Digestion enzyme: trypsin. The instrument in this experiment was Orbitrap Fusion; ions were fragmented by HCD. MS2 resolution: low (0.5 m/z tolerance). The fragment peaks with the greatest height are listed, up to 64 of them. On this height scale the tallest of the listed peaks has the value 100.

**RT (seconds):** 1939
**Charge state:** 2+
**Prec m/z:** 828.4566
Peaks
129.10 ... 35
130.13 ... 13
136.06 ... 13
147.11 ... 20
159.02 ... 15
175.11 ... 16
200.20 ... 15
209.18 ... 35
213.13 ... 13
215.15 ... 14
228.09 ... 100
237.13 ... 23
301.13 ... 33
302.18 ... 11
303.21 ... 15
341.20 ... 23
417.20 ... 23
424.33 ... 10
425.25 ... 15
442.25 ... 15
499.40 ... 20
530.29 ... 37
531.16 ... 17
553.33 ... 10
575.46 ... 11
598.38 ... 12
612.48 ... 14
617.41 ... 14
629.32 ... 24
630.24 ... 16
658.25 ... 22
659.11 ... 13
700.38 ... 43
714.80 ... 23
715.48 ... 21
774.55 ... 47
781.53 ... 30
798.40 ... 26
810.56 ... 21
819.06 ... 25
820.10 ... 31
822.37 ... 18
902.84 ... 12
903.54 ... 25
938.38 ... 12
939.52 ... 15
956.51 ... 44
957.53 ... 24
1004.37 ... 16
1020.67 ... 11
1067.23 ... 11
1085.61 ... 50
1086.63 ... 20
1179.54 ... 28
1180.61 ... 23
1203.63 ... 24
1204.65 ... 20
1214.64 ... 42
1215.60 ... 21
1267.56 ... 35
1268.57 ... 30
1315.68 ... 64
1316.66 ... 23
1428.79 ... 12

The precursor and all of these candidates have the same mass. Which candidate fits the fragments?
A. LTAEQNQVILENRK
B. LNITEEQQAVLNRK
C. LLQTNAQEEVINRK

The peptide is LNITEEQQAVLNRK (B). Matched fragment ions of the b and y series: 5 for A, 16 for B and 7 for C.

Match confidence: firm, 99%
Ions assigned: b2 (228.09) | y11 (1315.68) | y9 (1085.61) | y8 (956.51) | y6 (700.38) | y10 (1214.64) | y4 (530.29) | y1-H2O (129.10) | y5 (629.32) | y8 M+1 (957.53) | y12^2 (714.80) | y3 (417.20) | y11 M+1 (1316.66) | b3 (341.20) | y11^2 (658.25) | y10 M+1 (1215.60) | y1 (147.11) | y9 M+1 (1086.63) | y4 M+1 (531.16) | b4-NH3 (425.25) | b4 (442.25) | y8-NH3 (939.52) | y2 (303.21) | y12 (1428.79) | b8-H2O (938.38) | b5-H2O (553.33)